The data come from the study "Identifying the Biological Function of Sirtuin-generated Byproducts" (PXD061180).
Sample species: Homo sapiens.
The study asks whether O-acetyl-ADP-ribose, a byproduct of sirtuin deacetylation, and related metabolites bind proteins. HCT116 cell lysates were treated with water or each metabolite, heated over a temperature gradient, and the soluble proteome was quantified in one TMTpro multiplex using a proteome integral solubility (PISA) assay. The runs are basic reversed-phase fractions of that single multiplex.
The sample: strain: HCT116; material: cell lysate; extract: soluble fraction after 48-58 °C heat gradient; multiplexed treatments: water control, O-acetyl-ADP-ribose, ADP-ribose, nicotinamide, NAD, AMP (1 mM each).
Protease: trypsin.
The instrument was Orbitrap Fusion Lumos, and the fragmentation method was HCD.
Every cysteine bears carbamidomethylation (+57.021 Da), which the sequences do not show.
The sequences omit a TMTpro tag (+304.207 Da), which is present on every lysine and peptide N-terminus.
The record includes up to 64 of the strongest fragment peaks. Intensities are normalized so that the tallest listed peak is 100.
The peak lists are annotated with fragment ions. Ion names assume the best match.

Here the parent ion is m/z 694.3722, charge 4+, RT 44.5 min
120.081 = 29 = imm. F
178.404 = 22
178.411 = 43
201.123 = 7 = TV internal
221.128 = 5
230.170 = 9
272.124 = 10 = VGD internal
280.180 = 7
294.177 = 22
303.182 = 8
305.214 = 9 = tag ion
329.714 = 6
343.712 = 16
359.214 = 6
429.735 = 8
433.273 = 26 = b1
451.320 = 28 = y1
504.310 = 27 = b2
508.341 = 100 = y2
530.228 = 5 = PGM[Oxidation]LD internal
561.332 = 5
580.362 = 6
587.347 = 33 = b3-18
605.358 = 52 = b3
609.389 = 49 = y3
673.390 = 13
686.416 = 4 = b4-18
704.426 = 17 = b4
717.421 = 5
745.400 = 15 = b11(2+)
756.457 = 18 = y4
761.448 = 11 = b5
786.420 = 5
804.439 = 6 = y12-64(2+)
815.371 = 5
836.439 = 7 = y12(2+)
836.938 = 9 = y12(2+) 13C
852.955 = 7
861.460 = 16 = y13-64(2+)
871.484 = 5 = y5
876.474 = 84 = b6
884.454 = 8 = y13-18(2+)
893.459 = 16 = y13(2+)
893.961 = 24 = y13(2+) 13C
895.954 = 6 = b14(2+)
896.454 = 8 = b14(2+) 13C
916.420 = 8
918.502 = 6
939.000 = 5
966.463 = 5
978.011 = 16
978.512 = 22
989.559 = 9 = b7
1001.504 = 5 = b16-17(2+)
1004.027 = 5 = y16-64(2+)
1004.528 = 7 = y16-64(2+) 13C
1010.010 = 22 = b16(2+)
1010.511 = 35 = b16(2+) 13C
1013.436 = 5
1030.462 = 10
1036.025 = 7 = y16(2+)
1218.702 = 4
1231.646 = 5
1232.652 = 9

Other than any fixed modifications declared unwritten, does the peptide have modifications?
Reportable modification: yes; oxidation on M14.

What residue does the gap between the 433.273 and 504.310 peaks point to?
The gap comes to 71.037. The residue that fits is alanine (A), residue mass 71.037.

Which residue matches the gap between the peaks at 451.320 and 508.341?
The observed gap, 57.021, agrees with the residue mass of glycine (G), 57.021.

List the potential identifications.
1. QATVGDINTERPGM[Oxidation]LDFTGK: 99%

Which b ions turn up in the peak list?
b1, b2, b3, b4, b5, b6, b7, b11, b14 and b16.

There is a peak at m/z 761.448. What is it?
That's b5 at m/z 761.448, in other words the first 5 residues (QATVG), charge 1+.

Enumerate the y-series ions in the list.
y1, y2, y3, y4, y5, y12, y13 and y16.

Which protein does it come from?
Acyl-CoA-binding protein (DBI, P07108), residues 34 to 53.